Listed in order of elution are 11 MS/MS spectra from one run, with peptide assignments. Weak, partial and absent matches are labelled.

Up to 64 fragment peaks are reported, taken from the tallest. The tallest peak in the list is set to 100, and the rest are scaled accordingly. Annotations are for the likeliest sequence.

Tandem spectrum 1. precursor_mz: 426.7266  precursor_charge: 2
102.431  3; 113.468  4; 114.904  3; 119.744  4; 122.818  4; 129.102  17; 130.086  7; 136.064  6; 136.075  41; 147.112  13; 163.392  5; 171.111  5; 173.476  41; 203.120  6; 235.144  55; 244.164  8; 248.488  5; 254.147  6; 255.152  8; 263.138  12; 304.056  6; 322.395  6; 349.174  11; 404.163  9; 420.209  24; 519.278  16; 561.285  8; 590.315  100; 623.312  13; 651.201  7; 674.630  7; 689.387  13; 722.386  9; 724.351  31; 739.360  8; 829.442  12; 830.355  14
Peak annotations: 129.10 [y1-H2O] | 130.09 [y1-NH3] | 136.08 [imm Y] | 147.11 [y1] | 171.11 [int VA] | 235.14 [a2] | 263.14 [b2] | 349.17 [y3] | 420.21 [y4] | 519.28 [y5] | 590.32 [y6] | 689.39 [y7]
Leading candidate: YVAVASDK
How sure: 98%
Intensity explained: 58% | Order taken from the database: S6-D7

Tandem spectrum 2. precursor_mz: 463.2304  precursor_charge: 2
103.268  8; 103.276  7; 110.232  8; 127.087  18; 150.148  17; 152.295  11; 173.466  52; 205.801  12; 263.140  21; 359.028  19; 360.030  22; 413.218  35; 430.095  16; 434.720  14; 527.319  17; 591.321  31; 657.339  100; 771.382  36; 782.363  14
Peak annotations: 127.09 [a2] | 413.22 [y3] | 434.72 [y7(2+)] | 657.34 [y5] | 771.38 [y6]
Leading candidate: GPNPFHEK
How sure: 85%
Intensity explained: 44% | Order taken from the database: P4-F5, H6-K8

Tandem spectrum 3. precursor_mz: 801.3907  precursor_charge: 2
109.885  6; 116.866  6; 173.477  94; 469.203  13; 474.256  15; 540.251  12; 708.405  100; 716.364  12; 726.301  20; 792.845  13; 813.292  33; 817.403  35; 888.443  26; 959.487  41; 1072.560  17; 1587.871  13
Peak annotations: 469.20 [int PQNE] | 817.40 [y7] | 888.44 [y8] | 959.49 [y9] | 1072.56 [y10]
Leading candidate: AGSENALAAPQNETTK
How sure: 90%
Intensity explained: 29% | Order taken from the database: A1-A6, P10-K16

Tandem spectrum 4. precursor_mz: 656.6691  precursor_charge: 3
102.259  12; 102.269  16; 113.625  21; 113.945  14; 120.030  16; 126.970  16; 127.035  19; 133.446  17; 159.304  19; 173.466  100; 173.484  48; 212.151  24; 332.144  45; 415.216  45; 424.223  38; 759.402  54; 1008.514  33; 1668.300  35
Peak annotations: nothing assigned
Leading candidate: no confident match

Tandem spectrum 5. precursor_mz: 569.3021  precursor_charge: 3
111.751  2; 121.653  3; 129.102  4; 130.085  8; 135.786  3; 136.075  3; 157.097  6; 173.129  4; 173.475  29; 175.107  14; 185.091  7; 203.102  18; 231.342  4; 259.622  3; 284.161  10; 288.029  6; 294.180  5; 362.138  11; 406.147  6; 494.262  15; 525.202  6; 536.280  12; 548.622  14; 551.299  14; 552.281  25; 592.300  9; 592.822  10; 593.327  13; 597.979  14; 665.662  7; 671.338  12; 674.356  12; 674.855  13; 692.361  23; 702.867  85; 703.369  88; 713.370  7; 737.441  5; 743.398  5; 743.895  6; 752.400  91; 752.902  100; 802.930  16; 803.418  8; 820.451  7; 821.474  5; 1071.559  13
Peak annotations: 129.10 [y1-H2O] | 130.09 [y1-NH3] | 136.08 [imm Y] | 157.10 [int VG] | 175.11 [a2] | 185.09 [b2-H2O] | 203.10 [b2] | 284.16 [b3-H2O] | 494.26 [y4] | 536.28 [y10(2+)] | 592.82 [y11(2+)] | 593.33 [y11(2+) 13C] | 674.36 [y12(2+)] | 674.86 [y12(2+) 13C] | 692.36 [b7] | 702.87 [y13(2+)] | 703.37 [y13(2+) 13C] | 743.40 [y14-H2O(2+)] | 743.90 [y14-H2O(2+) 13C] | 752.40 [y14(2+)] | 752.90 [y14(2+) 13C] | 802.93 [y15(2+)] | 820.45 [y7] | 1071.56 [y10]
Leading candidate: TTVGYIGGHKPTPSYK
How sure: 99%
Intensity explained: 74% | Order taken from the database: G8-H9, K10-T12, P13-K16

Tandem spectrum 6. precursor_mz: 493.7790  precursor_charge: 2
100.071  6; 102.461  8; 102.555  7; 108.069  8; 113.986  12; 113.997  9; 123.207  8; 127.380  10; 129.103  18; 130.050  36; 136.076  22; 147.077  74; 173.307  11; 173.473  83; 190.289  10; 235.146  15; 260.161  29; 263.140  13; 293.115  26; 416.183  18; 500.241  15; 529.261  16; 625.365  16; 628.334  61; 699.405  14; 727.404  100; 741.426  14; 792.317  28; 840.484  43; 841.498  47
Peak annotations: nothing assigned
Leading candidate: not identified

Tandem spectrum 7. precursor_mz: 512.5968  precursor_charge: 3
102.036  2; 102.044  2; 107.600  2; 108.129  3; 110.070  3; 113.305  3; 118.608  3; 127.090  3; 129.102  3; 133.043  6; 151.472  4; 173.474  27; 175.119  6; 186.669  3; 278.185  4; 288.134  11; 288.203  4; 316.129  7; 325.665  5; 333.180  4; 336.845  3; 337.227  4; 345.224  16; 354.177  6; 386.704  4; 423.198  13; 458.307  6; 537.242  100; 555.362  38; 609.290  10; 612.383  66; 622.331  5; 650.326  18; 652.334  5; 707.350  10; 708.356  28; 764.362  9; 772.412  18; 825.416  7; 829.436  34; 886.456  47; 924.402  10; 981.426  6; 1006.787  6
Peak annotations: 110.07 [imm H] | 133.04 [imm C(cam)] | 175.12 [y1] | 278.19 [y5(2+)] | 288.20 [y2] | 325.67 [b6(2+)] | 345.22 [y3] | 354.18 [b7(2+)] | 423.20 [b4] | 458.31 [y4] | 537.24 [b5] | 555.36 [y5] | 612.38 [y6] | 622.33 [a6] | 650.33 [b6] | 707.35 [b7] | 764.36 [b8] | 772.41 [y7] | 829.44 [y8] | 886.46 [y9] | 924.40 [b9] | 981.43 [b10]
Leading candidate: HEGVNIGGC(+57.02)GPIGIR
How sure: 99%
Intensity explained: 75% | Order taken from the database: H1-V4

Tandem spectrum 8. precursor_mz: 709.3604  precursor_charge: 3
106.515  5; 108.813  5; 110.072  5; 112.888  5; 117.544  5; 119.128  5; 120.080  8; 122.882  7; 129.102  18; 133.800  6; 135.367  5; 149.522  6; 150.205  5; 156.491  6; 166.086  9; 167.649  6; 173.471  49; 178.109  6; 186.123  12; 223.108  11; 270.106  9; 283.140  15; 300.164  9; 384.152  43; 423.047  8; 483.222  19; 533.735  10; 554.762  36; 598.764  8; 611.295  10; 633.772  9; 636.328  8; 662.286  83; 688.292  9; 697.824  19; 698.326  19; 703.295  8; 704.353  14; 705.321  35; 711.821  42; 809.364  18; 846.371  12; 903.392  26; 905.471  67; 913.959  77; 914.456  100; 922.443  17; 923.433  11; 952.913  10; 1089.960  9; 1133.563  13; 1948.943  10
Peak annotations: 110.07 [imm H] | 129.10 [y1-H2O] | 283.14 [b3-NH3] | 300.16 [b3] | 554.76 [b10(2+)] | 611.30 [b11(2+)] | 905.47 [y8] | 913.96 [y16(2+)] | 914.46 [y16(2+) 13C] | 1133.56 [y10]
Leading candidate: NGKPVSSWHDIPLYANAEK
How sure: 60%

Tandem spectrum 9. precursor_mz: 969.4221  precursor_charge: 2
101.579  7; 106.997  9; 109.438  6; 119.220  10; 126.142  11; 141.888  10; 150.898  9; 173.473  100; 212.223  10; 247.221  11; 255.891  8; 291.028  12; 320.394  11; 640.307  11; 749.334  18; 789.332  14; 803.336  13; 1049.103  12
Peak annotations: nothing assigned
Leading candidate: no reliable match

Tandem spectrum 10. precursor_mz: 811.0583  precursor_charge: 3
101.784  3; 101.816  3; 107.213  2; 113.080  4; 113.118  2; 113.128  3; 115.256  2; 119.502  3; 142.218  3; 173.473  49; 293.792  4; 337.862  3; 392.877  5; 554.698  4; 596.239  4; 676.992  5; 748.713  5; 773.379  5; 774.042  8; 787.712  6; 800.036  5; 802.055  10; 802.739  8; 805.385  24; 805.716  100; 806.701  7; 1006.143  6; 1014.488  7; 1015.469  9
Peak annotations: nothing assigned
Leading candidate: unknown

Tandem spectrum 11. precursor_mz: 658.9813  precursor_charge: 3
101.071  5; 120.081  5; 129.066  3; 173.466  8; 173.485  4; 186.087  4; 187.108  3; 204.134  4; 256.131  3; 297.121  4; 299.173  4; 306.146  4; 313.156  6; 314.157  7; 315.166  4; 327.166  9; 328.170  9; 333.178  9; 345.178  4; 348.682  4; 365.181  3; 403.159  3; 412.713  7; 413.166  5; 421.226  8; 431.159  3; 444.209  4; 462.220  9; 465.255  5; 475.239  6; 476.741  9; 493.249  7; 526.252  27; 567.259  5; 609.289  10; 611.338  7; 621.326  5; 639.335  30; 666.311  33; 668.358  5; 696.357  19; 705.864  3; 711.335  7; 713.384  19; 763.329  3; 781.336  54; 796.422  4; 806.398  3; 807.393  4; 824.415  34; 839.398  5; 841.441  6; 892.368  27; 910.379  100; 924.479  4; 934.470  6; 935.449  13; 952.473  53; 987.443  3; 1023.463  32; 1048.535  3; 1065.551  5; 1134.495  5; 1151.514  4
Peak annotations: 101.07 [imm Q] | 120.08 [imm F] | 186.09 [int GQ] | 187.11 [y2-NH3] | 204.13 [y2] | 299.17 [int LGQ] | 315.17 [y3-H2O] | 333.18 [y3] | 413.17 [int PEGE] | 444.21 [y4-H2O] | 462.22 [y4] | 526.25 [b5] | 567.26 [y10-H2O(2+)] | 609.29 [y5] | 611.34 [a6] | 621.33 [b6-H2O] | 639.34 [b6] | 666.31 [y6] | 668.36 [a7] | 696.36 [b7] | 763.33 [y7-H2O] | 781.34 [y7] | 796.42 [a8] | 806.40 [b8-H2O] | 807.39 [b8-NH3] | 824.42 [b8] | 892.37 [y8-H2O] | 910.38 [y8] | 924.48 [a9] | 934.47 [b9-H2O] | 935.45 [b9-NH3] | 952.47 [b9] | 1023.46 [y9] | 1048.54 [b10-NH3] | 1065.55 [b10] | 1134.50 [y10-NH3] | 1151.51 [y10]
Leading candidate: LPEGELGQQIEDGFEEGK
How sure: 98%
Intensity explained: 78% | Order taken from the database: L1-E5, G17-K18

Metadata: The sample comes from Schizosaccharomyces japonicus. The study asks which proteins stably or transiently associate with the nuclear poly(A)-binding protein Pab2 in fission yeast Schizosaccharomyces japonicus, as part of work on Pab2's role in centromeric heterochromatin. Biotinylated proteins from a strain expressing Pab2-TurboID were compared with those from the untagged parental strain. Sample conditions: material: vegetative cells; genotype: parental strain (untagged); treatment: no bait (parental control); extract: streptavidin enrichment of biotinylated proteins. The digestion used trypsin. Data were collected with HCD fragmentation on Orbitrap Fusion.